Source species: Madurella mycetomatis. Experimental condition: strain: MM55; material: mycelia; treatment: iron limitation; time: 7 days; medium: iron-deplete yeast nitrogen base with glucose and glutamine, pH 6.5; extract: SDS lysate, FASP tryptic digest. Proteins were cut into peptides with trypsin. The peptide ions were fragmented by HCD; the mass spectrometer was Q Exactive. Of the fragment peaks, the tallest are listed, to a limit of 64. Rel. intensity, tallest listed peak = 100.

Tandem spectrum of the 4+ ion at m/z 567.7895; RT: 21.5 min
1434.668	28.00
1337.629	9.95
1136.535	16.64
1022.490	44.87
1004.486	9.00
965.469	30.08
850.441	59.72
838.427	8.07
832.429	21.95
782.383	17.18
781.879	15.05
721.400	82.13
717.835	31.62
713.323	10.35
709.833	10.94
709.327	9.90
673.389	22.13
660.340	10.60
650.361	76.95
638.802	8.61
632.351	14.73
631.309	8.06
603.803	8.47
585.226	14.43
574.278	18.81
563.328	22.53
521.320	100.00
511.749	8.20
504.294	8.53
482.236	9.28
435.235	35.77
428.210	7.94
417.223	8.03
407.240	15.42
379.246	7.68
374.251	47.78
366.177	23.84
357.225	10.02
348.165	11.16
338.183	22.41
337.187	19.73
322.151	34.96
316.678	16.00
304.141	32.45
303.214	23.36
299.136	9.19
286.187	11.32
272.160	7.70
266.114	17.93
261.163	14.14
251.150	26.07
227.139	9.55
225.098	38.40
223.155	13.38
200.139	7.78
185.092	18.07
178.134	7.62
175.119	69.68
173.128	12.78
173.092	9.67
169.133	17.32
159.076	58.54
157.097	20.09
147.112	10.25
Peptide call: SALPSHLKPSNNGDEAEFAKR (99%)
Mods: none; Theoretical neutral mass: 2267.1295 Da; Precursor error: -0.2 ppm; Share of listed intensity explained: 81%; Bonds covered: 15 of 20; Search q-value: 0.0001; Protein match: UTP--glucose-1-phosphate uridylyltransferase (MMYC01_210161, A0A175VPZ3); Location: 8-28; Species: Madurella mycetomatis; Precursor neutral mass: 2267.129 Da
What each peak is: 175.12 = y1 | 303.21 = y2 | 374.25 = y3 | 521.32 = y4 | 261.16 = y4++ | 650.36 = y5 | 721.40 = y6 | 850.44 = y7 | 965.47 = y8 | 1022.49 = y9 | 511.75 = y9++ | 1136.54 = y10 | 1434.67 = y13 | 717.84 = y13++ | 781.88 = y14++ | 838.43 = y15++ | 159.08 = b2 | 272.16 = b3 | 435.24 = b13+++ | 286.19 = y2-NH3 | 357.23 = y3-NH3 | 504.29 = y4-NH3 | 632.35 = y5-H2O | 316.68 = y5-H2O++ | 832.43 = y7-H2O | 1004.49 = y9-H2O | 709.33 = y13-NH3++ | 157.10 = internal PS-CO | 185.09 = internal PS | 200.14 = internal AK | 223.16 = internal HL-CO | 225.10 = internal SH | 251.15 = internal HL | 299.14 = internal PSN | 304.14 = internal PSH-H2O | 322.15 = internal PSH | 338.18 = internal SHL | 379.25 = internal HLK | 563.33 = internal PSHLK | 585.23 = internal PSNNGD | 709.83 = y13-NH3++ 13C | 782.38 = y14++ 13C